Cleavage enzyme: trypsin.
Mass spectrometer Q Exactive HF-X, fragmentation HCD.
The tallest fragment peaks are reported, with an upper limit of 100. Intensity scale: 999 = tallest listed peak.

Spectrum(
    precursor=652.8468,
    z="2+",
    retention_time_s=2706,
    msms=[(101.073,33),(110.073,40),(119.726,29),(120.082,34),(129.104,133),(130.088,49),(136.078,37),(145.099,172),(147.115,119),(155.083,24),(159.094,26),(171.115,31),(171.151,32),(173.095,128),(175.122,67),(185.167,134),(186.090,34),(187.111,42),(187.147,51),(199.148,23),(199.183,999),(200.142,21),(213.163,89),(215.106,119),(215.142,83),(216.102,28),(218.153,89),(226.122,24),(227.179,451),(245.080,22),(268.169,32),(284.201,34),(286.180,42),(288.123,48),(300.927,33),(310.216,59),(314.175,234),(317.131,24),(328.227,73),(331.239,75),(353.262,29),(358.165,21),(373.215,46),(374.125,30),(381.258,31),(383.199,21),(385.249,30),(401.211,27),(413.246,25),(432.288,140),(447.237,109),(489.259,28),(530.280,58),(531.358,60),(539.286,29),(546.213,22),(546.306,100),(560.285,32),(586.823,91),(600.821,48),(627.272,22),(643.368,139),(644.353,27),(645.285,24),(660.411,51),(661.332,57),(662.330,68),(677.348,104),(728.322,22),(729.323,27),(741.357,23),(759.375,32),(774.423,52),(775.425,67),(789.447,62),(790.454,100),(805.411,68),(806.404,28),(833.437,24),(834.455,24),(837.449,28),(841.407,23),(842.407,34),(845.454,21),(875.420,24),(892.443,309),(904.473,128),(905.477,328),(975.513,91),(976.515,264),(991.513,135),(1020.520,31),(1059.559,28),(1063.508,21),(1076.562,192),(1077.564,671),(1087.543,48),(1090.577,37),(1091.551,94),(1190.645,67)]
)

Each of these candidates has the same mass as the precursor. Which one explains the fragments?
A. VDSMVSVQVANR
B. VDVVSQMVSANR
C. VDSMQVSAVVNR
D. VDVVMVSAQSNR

Option: B; peptide: VDVVSQMVSANR.

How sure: confident
Peak assignments: 101.07 = imm(Q), 175.12 = y1, 187.11 = a2, 215.11 = b2, 286.18 = a3, 314.18 = b3, 385.25 = a4, 413.25 = b4, 447.24 = y4, 546.31 = y5, 677.35 = y6, 759.38 = b7, 805.41 = y7, 875.42 = y8-NH3, 892.44 = y8, 991.51 = y9, 1090.58 = y10
Further peaks fit a co-eluting peptide: LLTADEEVTLAK/2 at m/z 651.87, with 147.12 = y1, 218.15 = y2, 227.18 = b2, 328.23 = b3, 331.24 = y3, 432.29 = y4, 531.36 = y5, 789.45 = y7, 904.47 = y8, 975.51 = y9, 1076.56 = y10